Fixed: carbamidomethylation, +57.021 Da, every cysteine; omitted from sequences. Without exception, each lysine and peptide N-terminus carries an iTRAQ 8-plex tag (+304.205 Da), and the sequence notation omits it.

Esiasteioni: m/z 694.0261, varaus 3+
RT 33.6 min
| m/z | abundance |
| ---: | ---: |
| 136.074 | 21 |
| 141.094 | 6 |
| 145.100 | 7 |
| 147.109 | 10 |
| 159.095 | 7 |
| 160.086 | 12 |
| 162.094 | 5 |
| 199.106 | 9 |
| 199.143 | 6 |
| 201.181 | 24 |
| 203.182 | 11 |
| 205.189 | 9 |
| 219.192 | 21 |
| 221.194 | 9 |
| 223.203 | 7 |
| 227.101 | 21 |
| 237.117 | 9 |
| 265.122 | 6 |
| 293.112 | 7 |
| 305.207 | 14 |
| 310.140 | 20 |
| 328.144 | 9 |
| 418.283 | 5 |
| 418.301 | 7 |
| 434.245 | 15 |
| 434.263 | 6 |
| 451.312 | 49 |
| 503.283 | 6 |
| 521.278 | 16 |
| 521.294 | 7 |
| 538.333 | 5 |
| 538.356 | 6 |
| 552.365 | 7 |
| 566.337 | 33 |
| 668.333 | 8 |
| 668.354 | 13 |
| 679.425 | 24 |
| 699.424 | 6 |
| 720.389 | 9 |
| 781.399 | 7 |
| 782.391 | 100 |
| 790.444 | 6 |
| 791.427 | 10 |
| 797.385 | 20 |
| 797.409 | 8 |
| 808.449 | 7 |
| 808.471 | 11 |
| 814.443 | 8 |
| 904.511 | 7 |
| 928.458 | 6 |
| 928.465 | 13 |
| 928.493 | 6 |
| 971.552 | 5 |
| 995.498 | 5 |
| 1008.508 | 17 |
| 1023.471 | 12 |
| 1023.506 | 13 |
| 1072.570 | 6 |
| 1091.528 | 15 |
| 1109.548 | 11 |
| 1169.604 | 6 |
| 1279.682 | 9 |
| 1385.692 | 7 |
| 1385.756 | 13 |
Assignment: ESFNPETYELDK (99%)
Formula: C79[13C]14H142N20[15N]2O31; Calculated mass: 2079.0622 Da; Intensity explained: 45%; Bonds covered: 10 of 11; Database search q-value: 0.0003; Neutral mass: 2079.056 Da; Stretches of unproven order: P5-E6
Peaks accounted for: 136.074 -> imm Y, 199.106 -> int PE-CO, 227.101 -> int PE, 293.112 -> int YE, 434.263 -> b1, 451.312 -> y1, 503.283 -> b2-H2O, 521.294 -> b2, 566.337 -> y2, 668.354 -> b3, 679.425 -> y3, 782.391 -> b4, 808.471 -> y4, 971.552 -> y5, 1008.508 -> b6, 1072.570 -> y6, 1091.528 -> b7-H2O, 1109.548 -> b7

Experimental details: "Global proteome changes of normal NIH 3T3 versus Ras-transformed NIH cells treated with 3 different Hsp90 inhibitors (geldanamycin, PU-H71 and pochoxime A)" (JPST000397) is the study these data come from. The sample was obtained from Mus musculus. The peptides come from proteins digested with trypsin. Data acquired on TripleTOF 5600.